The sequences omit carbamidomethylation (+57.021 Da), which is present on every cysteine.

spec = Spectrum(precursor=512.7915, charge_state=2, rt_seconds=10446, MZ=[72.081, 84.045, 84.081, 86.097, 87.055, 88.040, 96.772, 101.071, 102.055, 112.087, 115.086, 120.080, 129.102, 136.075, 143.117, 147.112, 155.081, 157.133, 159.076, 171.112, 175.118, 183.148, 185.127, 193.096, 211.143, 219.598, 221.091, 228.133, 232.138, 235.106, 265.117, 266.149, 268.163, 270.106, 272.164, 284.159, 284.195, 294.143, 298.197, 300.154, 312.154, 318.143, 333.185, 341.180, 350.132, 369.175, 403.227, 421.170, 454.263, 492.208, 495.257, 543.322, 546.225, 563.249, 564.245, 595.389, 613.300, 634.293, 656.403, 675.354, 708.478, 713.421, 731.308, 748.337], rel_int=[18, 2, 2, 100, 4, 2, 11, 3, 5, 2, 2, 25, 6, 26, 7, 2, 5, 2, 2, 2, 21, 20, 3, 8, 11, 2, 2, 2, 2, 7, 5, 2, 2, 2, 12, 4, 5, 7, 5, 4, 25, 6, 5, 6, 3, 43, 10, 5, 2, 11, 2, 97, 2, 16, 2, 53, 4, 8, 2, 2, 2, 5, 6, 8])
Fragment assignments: 175.118: y1, 232.138: y2, 333.185: y3, 543.322: y5, 272.164: y5++, 656.403: y6, 713.421: y7, 312.154: b3, 369.175: b4, 294.143: b3-H2O, 84.045: a1, 284.159: a3, 341.180: a4, 143.117: internal LG-CO, 159.076: internal TG, 171.112: internal LG, 183.148: internal LP-CO, 211.143: internal LP, 268.163: internal GLP, 284.195: internal LGL, 86.097: Imm-L/I, 101.071: Imm-Q, 112.087: Imm-R-NH3
Match: [-17.0265]-QSLGLPLTGR
Certainty: firm
Chemical formula: C45H77N13O14
Matched intensity: 57%
Bonds covered: 6 of 9
Neutral mass: 1023.568 Da
Order not fixed by the main ion series: Q1-L3, P6-L7

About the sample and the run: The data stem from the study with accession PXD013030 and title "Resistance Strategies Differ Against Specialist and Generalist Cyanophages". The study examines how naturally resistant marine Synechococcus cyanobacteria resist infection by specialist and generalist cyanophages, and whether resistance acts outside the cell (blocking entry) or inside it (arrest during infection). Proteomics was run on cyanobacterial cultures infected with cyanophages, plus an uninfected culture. The sample: organism: Synechococcus; treatment: cyanophage infection. The digest was prepared with trypsin. Fragmentation was carried out by HCD, with Q Exactive as the instrument.